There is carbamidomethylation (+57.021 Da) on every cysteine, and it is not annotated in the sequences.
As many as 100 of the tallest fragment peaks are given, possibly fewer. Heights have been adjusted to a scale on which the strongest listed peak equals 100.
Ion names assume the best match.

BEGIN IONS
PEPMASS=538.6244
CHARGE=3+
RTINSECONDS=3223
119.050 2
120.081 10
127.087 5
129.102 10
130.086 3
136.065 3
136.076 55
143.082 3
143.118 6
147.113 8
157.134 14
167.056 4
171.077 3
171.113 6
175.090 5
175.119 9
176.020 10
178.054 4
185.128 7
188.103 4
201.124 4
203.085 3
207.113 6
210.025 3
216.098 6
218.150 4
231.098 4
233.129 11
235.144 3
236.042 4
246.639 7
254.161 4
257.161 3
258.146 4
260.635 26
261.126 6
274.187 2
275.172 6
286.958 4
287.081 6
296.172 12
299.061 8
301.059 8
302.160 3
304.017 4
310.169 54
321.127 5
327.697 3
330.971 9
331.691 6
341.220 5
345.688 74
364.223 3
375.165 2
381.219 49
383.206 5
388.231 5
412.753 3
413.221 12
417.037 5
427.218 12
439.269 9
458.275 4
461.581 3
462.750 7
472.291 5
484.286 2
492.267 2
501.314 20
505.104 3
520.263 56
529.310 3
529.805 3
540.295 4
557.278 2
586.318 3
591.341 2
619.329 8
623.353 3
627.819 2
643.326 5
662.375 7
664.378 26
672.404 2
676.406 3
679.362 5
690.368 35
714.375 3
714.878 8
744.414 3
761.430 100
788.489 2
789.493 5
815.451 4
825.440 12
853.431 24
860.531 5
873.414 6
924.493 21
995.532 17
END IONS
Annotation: 761.430 is y6 | 345.688 is b6++ | 520.263 is b4 | 136.076 is imm(Y) | 310.169 is b5++ | 381.219 is y6++ | 690.368 is b6 | 260.635 is b4++ | 664.378 is y5 | 853.431 is b7 | 924.493 is y7 | 501.314 is y4 | 995.532 is y8 | 825.440 is a7 | 427.218 is b7++ | 175.119 is y1 | 619.329 is b5 | 662.375 is a6 | 462.750 is y7++ | 171.113 is internal VA | 143.118 is internal VA-CO | 388.231 is y3 | 383.206 is b3 | 254.161 is b2 | 257.161 is y2-NH3 | 557.278 is b9++ | 492.267 is a4 | 274.187 is y2 | 484.286 is y4-NH3
Best match: RPEHVAYPYLNVR - 0.99
Chemical formula: C74H112N22O19
Explained intensity: 65%
Backbone bonds with an ion: 11 of 12
Source protein: Cytochrome c oxidase subunit (WBGene00101666, A0A454Y6F1)
Residues: 83-95
Measured neutral mass: 1612.851 Da

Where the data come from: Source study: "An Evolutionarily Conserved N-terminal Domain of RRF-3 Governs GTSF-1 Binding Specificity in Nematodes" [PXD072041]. The study covers Caenorhabditis briggsae and Pristionchus pacificus. The digest was prepared with trypsin. Fragmentation by HCD; spectra measured on Q Exactive Plus.